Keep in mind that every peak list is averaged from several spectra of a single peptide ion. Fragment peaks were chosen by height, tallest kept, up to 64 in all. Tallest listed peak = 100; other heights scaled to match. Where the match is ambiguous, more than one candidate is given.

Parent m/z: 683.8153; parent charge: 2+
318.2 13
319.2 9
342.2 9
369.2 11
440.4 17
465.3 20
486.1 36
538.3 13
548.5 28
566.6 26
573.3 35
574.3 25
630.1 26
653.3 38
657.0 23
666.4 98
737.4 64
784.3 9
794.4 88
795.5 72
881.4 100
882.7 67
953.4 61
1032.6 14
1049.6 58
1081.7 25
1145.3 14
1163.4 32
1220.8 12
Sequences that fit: {"ADVEASGGNTFNGK": 0.99}
Modifications: none | Molecular formula: C56H87N17O23 | Theoretical neutral mass: 1365.6161 Da | Explained intensity: 55% | Stretches of unproven order: A1-V3, E4-A5, G8-N9
Assignments:
318.2 13 y3
319.2 9 n/a
342.2 9 n/a
369.2 11 y7^2
440.4 17 n/a
465.3 20 y4
486.1 36 b5
538.3 13 n/a
548.5 28 n/a
566.6 26 y5
573.3 35 b6
574.3 25 n/a
630.1 26 b7
653.3 38 n/a
657.0 23 n/a
666.4 98 n/a
737.4 64 y7
784.3 9 b9-NH3
794.4 88 y8
795.5 72 n/a
881.4 100 y9
882.7 67 n/a
953.4 61 n/a
1032.6 14 b11-NH3
1049.6 58 b11
1081.7 25 y11
1145.3 14 n/a
1163.4 32 b12
1220.8 12 b13

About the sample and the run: The sample was sourced from Escherichia coli. Fragmentation = CID. Fragment masses are of low resolution, good to about 0.5 m/z.